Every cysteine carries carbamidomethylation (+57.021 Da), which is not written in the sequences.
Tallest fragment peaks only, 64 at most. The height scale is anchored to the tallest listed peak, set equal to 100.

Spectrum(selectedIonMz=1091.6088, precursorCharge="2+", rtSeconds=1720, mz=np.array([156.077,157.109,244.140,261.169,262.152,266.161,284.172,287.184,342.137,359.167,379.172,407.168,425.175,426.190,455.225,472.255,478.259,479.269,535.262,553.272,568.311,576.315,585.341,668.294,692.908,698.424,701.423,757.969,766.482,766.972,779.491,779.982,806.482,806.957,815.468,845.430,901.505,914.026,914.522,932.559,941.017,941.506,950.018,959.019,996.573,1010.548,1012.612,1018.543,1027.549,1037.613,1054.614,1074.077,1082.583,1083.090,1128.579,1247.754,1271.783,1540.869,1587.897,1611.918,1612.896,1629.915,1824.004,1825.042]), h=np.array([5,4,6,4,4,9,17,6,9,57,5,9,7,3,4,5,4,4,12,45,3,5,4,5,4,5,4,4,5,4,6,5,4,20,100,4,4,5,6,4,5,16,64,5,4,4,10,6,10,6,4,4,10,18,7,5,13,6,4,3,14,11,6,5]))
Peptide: RSDILLSLRPLHIDGPDHK [high, 99%]
Modified residues: none; Formula: C96H160N30O28; Precursor mass error: +0.6 ppm; Share of listed intensity explained: 75%; Backbone bonds with an ion: 11 of 18; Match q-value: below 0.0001; Protein match: Beta-crystallin B3 (Crybb3, Q9JJU9); Residues: 97-115; Taxon: Mus musculus
Ions assigned:
ion	m/z
b2	244.140
y2-H2O	266.161
y2	284.172
b3-NH3	342.137
b3	359.167
internal GPDH	407.168
b4-NH3	455.225
b4	472.255
y5-H2O	535.262
y5	553.272
b5-NH3	568.311
internal PLHID	576.315
b5	585.341
y6	668.294
b12-NH3++	692.908
b6	698.424
b12++	701.423
b13++	757.969
b14-H2O++	806.482
b14-NH3++	806.957
b14++	815.468
b17-H2O++	941.017
b17-NH3++	941.506
b17++	950.018
b18++	1018.543
b9-NH3	1037.613
precursor-H2O++	1082.583
precursor-NH3++	1083.090
y10	1128.579
b11-NH3	1247.754
b14-H2O	1611.918
b14-NH3	1612.896
b14	1629.915

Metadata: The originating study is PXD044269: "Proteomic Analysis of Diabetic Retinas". Species sampled: Mus musculus. Sample conditions: strain: C57BL/6J; material: retina; extract: global proteome (no glycan enrichment). Digestion protease: trypsin. Spectra were recorded on LTQ Orbitrap Velos using HCD fragmentation.